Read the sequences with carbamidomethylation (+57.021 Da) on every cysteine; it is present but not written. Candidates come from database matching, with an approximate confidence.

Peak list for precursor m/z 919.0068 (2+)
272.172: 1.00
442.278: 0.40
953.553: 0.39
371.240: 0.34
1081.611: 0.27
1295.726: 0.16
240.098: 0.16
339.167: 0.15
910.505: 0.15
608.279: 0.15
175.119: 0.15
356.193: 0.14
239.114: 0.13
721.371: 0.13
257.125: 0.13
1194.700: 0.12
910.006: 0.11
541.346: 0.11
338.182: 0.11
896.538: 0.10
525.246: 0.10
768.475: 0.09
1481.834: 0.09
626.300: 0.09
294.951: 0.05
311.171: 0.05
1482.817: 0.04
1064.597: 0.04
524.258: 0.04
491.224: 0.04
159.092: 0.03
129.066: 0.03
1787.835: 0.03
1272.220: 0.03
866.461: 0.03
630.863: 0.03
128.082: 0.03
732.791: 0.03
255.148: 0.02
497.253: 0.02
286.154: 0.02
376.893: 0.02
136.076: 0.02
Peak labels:
mz,ion
175.119,y1
272.172,y2
371.240,y3
442.278,y4
541.346,y5
768.475,y7
896.538,y8
953.553,y9
1081.611,y10
1194.700,y11
1481.834,y13
257.125,b2
356.193,b3
255.148,y2-NH3
239.114,b2-H2O
240.098,b2-NH3
338.182,b3-H2O
339.167,b3-NH3
524.258,b4-H2O
525.246,b4-NH3
866.461,b7-H2O
910.006,precursor-H2O++
286.154,VW internal
159.092,immonium W
910.505,precursor-H2O++ M+1
Suggested sequence: QQVWTLQGQNLVAVPR, 0.99
Modifications: none; Molecular formula: C82H133N25O23; Precursor error: -0.9 ppm; Matched intensity: 82%; Cleavages seen: 12 of 15; From protein: Interleukin-36 gamma (IL36G, Q9NZH8); Protein's organism: Homo sapiens; Measured neutral mass: 1835.999 Da; Order taken from the database: W4-T5, N10-L11

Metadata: Organism of origin: Homo sapiens. Fragmented using HCD.